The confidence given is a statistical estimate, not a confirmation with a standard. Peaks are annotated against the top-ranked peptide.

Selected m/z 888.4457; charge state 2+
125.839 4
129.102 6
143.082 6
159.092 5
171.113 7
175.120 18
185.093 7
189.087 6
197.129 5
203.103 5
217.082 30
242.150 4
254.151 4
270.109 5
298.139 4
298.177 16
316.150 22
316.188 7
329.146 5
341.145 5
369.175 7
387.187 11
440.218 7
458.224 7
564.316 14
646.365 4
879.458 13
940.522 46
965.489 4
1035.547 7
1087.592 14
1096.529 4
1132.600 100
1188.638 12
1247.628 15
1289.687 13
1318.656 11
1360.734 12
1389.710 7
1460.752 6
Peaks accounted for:
  175.12 y1+
  564.32 y4+
  879.46 y7+
  1035.55 y9+
  1132.60 y10+
  1247.63 y11+
  1318.66 y12+
  1389.71 y13+
  1460.75 y14+
  217.08 b2+
  316.15 b3+
  387.19 b4+
  458.22 b5+
  298.14 b3-H2O+
  369.18 b4-H2O+
  440.22 b5-H2O+
  189.09 a2+
  143.08 int(AA)
  171.11 int(VA)
  242.15 int(VAA)
  254.15 int(PGV)
  270.11 int(DPG)
  329.15 int(AAAD)
  341.15 int(ADPG)
Call: SEVAAADPGVSIDLFER
Reliability: confident
Chemical formula: C77H122N20O28 | Calculated mass: 1774.8737 Da | Precursor error: +1.7 ppm | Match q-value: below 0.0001 | Taxon: Streptomyces peucetius | Neutral mass: 1774.877 Da | Order not fixed by the main ion series: S1-E2, G9-V10, S11-D13, L14-E16

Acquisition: Sample source (organism): Streptomyces peucetius subsp. caesius. Proteolysis: trypsin. Precursors were fragmented using HCD; instrument: Q Exactive HF.